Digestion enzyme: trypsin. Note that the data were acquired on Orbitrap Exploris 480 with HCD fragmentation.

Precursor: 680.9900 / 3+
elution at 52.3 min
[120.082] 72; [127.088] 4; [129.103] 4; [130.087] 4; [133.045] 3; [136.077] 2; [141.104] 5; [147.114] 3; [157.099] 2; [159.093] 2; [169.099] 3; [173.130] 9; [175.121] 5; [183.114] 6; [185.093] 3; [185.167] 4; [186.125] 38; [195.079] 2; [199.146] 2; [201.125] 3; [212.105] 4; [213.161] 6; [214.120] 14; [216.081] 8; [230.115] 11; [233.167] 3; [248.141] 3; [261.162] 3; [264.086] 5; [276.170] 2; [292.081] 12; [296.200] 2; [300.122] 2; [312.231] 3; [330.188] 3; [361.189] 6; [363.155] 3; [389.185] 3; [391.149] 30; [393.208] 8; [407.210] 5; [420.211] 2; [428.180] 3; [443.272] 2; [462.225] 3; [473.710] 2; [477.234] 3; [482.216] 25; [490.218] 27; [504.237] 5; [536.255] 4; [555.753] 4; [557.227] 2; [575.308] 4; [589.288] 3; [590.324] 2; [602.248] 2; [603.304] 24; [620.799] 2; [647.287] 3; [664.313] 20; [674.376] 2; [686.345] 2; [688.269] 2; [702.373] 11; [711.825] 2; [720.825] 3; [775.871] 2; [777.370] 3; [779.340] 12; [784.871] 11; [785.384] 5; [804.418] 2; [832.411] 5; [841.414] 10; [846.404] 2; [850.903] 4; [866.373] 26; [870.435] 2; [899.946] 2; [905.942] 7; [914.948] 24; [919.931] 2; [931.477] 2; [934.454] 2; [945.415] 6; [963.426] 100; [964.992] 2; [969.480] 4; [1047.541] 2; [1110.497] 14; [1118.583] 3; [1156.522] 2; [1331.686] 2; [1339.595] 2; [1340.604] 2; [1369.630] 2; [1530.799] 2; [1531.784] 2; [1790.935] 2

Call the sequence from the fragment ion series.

From precursor m/z 680.9900 and charge 3+, the neutral mass comes to 2039.948 Da.

y ions in order from the C-terminus, measured from water plus a proton (19.018):
y1 175.121: +156.103 = R
y2 276.170: +101.049 = T
y3 407.210: +131.040 = M
y4 536.255: +129.045 = E
y5 664.313: +128.058 = Q
y6 779.340: +115.027 = D
y7 866.373: +87.033 = S
y8 963.426: +97.053 = P
y9 1110.497: +147.071 = F
y11 1339.595: +229.098 = possibly Q + T
The whole peptide (MH+) lies 701.36 above the last y ion, matching a gap, left open

b series, N-terminal residue first, counted from a proton (1.007):
b2 292.081: +291.074 = possibly C(+57.02) + M
b3 391.149: +99.068 = V
b4 490.218: +99.069 = V
b5 603.304: +113.086 = L/I
b6 702.373: +99.069 = V
b8 931.477: +229.104 = possibly Q + T

These steps get as far as {291.074}VVLV{229.104}FPSDQEMTR, leaving the gaps open. I and L are not distinguished.

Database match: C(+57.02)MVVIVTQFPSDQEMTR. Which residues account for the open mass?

- C(+57.02)M: calculated 291.071, observed 291.074
- TQ: calculated 229.106, observed 229.104
Calculated mass 2039.948 Da; observed 2039.948 Da.

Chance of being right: 99%
Annotation: 963.426 -> y8 | 120.082 -> imm. F | 391.149 -> b3 | 490.218 -> b4 | 866.373 -> y7 | 482.216 -> y8^2 | 603.304 -> b5 | 664.313 -> y5 | 1110.497 -> y9 | 292.081 -> b2 | 779.340 -> y6 | 230.115 -> int TQ | 702.373 -> b6 | 173.130 -> int VT-CO | 945.415 -> y8-H2O | 183.114 -> int VT-H2O | 213.161 -> int VI | 175.121 -> y1 | 264.086 -> a2 | 407.210 -> y3 | 212.105 -> int TQ-H2O | 536.255 -> y4 | 185.167 -> int VI-CO | 555.753 -> y9^2 | 575.308 -> a5 | 363.155 -> a3 | 462.225 -> a4 | 133.045 -> a1 | 330.188 -> int MVV | 428.180 -> int PSDQ | 647.287 -> y5-NH3 | 201.125 -> int VT | 312.231 -> int VVI | 185.093 -> int PS | 300.122 -> int PSD | 157.099 -> int PS-CO | 674.376 -> a6 | 276.170 -> y2 | 557.227 -> int PSDQE | 443.272 -> int MVVI | 1340.604 -> y11 M+1 | 688.269 -> int PSDQEM | 1339.595 -> y11 | 931.477 -> b8 | 199.146 -> int VV